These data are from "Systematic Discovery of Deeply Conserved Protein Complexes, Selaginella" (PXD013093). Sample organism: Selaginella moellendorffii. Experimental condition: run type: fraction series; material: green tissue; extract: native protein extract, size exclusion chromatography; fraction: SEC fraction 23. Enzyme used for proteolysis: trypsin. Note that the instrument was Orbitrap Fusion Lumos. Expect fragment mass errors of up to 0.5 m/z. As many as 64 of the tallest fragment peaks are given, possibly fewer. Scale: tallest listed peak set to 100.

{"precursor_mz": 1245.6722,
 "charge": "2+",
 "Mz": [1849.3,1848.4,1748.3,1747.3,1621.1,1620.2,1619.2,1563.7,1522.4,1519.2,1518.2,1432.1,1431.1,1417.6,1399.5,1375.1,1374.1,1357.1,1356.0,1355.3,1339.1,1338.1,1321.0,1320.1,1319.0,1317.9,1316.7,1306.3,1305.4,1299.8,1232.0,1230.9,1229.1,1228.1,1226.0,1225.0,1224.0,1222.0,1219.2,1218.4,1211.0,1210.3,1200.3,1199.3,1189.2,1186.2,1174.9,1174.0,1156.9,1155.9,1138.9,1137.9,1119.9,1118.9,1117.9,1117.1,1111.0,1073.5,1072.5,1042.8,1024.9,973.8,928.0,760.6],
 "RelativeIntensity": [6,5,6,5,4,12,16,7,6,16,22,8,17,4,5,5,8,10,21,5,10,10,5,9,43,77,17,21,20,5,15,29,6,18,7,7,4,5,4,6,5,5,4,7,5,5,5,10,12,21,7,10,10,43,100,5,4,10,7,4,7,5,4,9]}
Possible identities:
- IELSSLTQTSISLPFITATADGPK (fairly confident)
Mass error: +1.3 ppm; Share of listed intensity explained: 64%; Cleavages seen: 10 of 23; Observed mass: 2489.330 Da; Order not fixed by the main ion series: I1-S4, S5-L6, P14-I16, T17-K24
Peaks accounted for:
760.6: y8
973.8: b9
1024.9: y20 2+
1042.8: b10-H2O
1117.9: y11
1118.9: y11 13C
1155.9: b11-H2O
1174.0: b11
1174.9: b11 13C
1230.9: y12
1232.0: y12 13C
1317.9: y13
1319.0: y13 13C
1356.0: b13-H2O
1357.1: b13-H2O 13C
1374.1: b13
1375.1: b13 13C
1431.1: y14
1432.1: y14 13C
1518.2: y15
1519.2: y15 13C
1619.2: y16
1620.2: y16 13C
1747.3: y17
1748.3: y17 13C
1848.4: y18
1849.3: y18 13C